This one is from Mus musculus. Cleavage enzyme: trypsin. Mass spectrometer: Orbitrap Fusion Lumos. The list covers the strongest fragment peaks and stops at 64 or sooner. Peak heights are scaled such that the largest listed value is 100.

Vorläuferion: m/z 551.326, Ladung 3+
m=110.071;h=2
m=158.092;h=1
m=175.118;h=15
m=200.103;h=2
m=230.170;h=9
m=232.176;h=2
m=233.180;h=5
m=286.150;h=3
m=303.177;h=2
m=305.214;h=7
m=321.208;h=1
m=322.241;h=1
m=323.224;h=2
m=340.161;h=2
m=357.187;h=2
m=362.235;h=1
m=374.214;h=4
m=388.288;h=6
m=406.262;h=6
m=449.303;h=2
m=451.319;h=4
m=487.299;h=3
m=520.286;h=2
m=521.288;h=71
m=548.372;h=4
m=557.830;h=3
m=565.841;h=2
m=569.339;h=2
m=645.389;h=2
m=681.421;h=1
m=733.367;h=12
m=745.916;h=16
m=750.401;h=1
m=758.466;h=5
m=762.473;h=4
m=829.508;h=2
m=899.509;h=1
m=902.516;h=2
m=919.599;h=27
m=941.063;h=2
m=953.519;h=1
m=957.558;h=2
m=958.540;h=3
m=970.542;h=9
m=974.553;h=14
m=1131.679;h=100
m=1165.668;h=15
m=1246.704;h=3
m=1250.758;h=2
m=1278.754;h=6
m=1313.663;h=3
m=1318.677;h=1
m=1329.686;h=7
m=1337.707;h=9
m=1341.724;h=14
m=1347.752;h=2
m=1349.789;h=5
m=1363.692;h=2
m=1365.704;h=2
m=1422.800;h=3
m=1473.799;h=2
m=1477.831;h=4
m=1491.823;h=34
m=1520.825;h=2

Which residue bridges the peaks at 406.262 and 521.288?
The interval measures 115.026 and matches aspartate (D), residue mass 115.027.

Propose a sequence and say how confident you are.
[TMTpro]-TDPDK[TMTpro]IAQR (prob. 0.99)

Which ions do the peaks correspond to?
y1-NH3 = 158.092, y1 = 175.118, int. AQ = 200.103, y2-NH3 = 286.150, y2 = 303.177, whole tag = 305.214, y3-NH3 = 357.187, y3 = 374.214, b1 = 406.262, y4 = 487.299, b2 = 521.288, y7-NH3 2+ = 557.830, int. PDK[TMTpro] = 645.389, b4 = 733.367, int. PDK[TMTpro]IA = 829.508, y5 = 919.599, y7 = 1131.679, b5 = 1165.668, y8 = 1246.704, a6 = 1250.758, b6 = 1278.754, b7 = 1349.789

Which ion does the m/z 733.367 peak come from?
mz=733.367; ion=b4; description=the first 4 residues (TDPD), charge 1+